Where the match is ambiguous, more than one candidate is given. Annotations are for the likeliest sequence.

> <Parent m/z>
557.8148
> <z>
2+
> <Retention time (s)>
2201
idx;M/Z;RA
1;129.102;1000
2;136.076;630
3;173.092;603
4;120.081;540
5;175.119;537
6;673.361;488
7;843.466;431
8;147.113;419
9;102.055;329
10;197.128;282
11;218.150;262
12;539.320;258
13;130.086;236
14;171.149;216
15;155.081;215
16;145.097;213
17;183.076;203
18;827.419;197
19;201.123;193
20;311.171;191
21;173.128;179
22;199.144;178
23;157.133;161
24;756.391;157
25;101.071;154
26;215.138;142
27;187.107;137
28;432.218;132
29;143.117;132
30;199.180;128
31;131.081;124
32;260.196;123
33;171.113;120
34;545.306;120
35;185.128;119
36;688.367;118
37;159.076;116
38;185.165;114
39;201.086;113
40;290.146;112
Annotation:
mz,ion
175.12,y1
545.31,y4
843.47,y8
201.12,b2
827.42,b9
311.17,b4-H2O
173.13,a2
101.07,imm Q
102.06,imm E
Peptide call: SIAGVAAQEIR
Reliability: probable
Not ruled out: LSQLQVEAAR [unlikely]
Modified residues: none
Formula: C47H83N15O16
Calculated mass: 1113.6142 Da
Share of listed intensity explained: 23%
Cleavages seen: 5 of 10
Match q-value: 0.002
From protein: ERBB receptor feedback inhibitor 1 (ERRFI1, Q9UJM3)
Location: 2-12
Organism: Homo sapiens
Precursor neutral mass: 1113.615 Da

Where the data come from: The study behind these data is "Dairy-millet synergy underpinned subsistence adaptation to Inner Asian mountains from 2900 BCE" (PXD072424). The sample was prepared from Homo sapiens. Conditions of this sample: material: dental calculus; extract: EDTA demineralization, FASP tryptic digest. For digestion, trypsin was used. The instrument in this experiment was Q Exactive HF.